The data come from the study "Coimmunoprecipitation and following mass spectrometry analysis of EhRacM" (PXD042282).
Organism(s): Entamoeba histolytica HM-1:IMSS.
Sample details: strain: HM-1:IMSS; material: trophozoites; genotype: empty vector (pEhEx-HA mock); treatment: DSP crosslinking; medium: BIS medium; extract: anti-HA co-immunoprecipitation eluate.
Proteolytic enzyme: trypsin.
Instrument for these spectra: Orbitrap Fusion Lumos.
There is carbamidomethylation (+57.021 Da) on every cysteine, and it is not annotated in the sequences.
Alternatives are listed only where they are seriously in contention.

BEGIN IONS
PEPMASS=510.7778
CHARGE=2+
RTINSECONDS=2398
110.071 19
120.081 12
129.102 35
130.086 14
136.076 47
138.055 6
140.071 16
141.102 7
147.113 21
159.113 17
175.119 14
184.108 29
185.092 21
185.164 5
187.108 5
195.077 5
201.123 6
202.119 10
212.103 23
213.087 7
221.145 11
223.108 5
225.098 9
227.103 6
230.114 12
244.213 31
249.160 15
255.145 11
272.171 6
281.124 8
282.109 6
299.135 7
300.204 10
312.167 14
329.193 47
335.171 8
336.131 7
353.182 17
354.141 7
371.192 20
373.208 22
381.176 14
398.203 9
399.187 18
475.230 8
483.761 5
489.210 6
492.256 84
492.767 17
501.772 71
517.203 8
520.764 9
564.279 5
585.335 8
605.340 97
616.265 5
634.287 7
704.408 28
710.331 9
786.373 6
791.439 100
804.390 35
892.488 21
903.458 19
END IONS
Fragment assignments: y1+ (175.119), y2+ (272.171), y3+ (329.193), y4+ (492.256), y5+ (605.340), y6+ (704.408), y7+ (791.439), y8+ (892.488), b2+ (230.114), y2-NH3+ (255.145), y3-NH3+ (312.167), y4-NH3+ (475.230), b2-H2O+ (212.103), b2-NH3+ (213.087), b3-H2O+ (299.135), b4-H2O+ (398.203), b4-NH3+ (399.187), a2+ (202.119), precursor-H2O++ (501.772), SV-CO internal (159.113), SV internal (187.108), imm Y (136.076)
Top candidate: QTSVLYGPR
Confidence: confident
PTMs: none; Chemical formula: C45H73N13O14; Calculated monoisotopic mass: 1019.5400 Da; Share of listed intensity explained: 55%; Backbone bonds with an ion: 8 of 8; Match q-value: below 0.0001; Protein match: Serine/threonine-protein phosphatase (EHI_199120, C4LWV7); Residues: 312-320; Residues whose order the peaks leave open: none
Further peaks fit a co-eluting peptide: IYESHVGICTPEK, charge 3, m/z 511.59; its peaks: y1+ (147.113), y3+ (373.208), y5+ (634.287), b7+ (786.373), y7+ (804.390), y8+ (903.458)